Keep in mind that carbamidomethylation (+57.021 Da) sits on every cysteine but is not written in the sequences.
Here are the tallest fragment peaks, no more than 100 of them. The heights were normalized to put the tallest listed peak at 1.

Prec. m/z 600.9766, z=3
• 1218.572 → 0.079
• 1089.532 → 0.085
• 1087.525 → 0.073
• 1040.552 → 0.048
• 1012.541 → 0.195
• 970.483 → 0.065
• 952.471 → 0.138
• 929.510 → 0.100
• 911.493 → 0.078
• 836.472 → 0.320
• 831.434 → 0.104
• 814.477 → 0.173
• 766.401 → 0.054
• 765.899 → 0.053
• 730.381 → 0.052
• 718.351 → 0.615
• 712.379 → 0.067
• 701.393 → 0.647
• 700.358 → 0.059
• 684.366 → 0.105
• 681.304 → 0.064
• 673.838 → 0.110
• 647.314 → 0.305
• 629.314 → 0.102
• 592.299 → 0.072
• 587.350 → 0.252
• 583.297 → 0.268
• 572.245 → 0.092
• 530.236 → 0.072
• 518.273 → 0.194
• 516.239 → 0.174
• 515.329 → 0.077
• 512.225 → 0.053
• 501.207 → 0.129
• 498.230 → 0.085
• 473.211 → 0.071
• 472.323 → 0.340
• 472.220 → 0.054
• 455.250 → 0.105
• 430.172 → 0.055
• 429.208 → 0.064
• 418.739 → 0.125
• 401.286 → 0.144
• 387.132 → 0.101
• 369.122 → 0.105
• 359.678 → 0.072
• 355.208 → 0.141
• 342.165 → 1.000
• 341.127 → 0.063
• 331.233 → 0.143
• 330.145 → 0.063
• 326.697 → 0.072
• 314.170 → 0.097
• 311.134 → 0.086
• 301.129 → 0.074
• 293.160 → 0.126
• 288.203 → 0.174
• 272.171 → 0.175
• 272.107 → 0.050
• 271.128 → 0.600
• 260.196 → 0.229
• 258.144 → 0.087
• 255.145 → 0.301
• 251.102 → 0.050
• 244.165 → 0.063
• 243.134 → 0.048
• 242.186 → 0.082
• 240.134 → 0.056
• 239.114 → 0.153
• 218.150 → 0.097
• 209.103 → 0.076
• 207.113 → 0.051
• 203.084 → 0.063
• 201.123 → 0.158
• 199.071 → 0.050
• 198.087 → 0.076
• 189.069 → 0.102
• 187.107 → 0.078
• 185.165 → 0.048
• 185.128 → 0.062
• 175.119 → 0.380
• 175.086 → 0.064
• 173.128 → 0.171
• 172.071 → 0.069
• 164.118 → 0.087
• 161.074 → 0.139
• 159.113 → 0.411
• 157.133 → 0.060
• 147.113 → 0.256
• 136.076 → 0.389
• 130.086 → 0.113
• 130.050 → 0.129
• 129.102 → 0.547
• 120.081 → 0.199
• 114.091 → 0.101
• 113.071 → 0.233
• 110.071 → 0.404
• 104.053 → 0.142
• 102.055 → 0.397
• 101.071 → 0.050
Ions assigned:
ion	m/z
b3	342.165
y6	718.351
b2	271.128
y1-H2O	129.102
immonium H	110.071
immonium E	102.055
immonium Y	136.076
y5	647.314
y1	147.113
y4	518.273
y2-NH3	201.123
y3	355.208
b10-H2O	952.471
int(AEYH)	501.207
y1-NH3	130.086
y13++	673.838
b4	455.250
y7	831.434
a1	114.091
a3	314.170
y2	218.150
int(GSL)	258.144
y11	1089.532
y12	1218.572
y6++	359.678
int(GGG)	172.071
b10	970.483
int(GSL-H2O)	240.134
int(EYH)	430.172
y15++ isotope	766.401
y15++	765.899
y14++	730.381
a2	243.134
Best match: (+27.99)-LEALKEGGGSLAEYHAK (fairly confident)
PTMs: formylation on the N-terminus
Theoretical neutral mass: 1799.9054 Da
Mass error: +1.4 ppm
Matched intensity: 44%
Protein's organism: Bos taurus
Neutral mass: 1799.908 Da

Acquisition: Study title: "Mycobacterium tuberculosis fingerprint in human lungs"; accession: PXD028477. The study's record names Homo sapiens and Mycobacterium tuberculosis H37Rv. Sample conditions: material: exhaled breath condensate; extract: total protein, trypsin digest. enzyme=trypsin. Instrument for these spectra: Q Exactive HF-X.